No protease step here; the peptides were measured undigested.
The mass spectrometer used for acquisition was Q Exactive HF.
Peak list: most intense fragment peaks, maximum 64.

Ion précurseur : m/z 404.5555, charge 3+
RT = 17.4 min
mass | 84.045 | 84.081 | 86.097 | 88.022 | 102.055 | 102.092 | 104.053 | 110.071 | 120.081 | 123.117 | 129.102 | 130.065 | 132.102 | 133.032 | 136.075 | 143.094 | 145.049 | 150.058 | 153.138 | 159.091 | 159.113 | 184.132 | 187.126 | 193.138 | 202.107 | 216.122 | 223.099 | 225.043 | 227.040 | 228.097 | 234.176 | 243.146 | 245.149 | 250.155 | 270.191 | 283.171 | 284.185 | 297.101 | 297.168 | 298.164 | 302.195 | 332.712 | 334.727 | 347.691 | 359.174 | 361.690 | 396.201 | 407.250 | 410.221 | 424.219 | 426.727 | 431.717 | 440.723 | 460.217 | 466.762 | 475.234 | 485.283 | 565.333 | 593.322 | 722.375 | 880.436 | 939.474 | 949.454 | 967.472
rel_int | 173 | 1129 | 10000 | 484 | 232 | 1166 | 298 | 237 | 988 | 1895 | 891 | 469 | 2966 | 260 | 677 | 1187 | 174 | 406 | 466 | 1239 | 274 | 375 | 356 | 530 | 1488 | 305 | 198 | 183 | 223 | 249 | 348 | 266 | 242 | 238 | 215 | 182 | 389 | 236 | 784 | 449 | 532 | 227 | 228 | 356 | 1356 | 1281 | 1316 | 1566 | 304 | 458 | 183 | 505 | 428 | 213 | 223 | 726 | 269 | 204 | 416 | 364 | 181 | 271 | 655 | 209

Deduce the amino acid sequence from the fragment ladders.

From precursor m/z 404.5555 and charge 3+, the neutral mass comes to 1210.645 Da.

Take a proton (1.007) as the start and read the b series from the N-terminus:
b2 270.191: +269.184 = a gap that could be L/I + R
b3 407.250: +137.059 = H
b4 593.322: +186.072 = W
b5 722.375: +129.053 = E
b7 880.436: +158.061 = a gap that could be A + S, or G + T
b8 967.472: +87.036 = S
Remainder from the last b ion to MH+ minus water: 226.17 = perhaps L/I + L/I

That gives [269.184 Da]HWE[158.061 Da]S[226.17 Da]; these steps do not settle the rest.

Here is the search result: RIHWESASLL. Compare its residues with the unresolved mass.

RI accounts for the 269.184 gap (calc. 269.185).
SA accounts for the 158.061 gap (calc. 158.069).
LL accounts for the 226.17 gap (calc. 226.168).
The peptide's calculated mass is 1210.646 Da.

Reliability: 99%
Fragment annotation: imm. L/I 86.10, y1 132.10, b3 407.25, b6-18^2 396.20, b5^2 361.69, imm. W 159.09, b4^2 297.17, b8-18^2 475.23, b8-18 949.45, b7-18^2 431.72, b7^2 440.72, b4 593.32, b5 722.38, a8 939.47, imm. H 110.07, imm. E 102.06, b2 270.19, b8 967.47, a4 565.33, b7 880.44, imm. E-18 84.05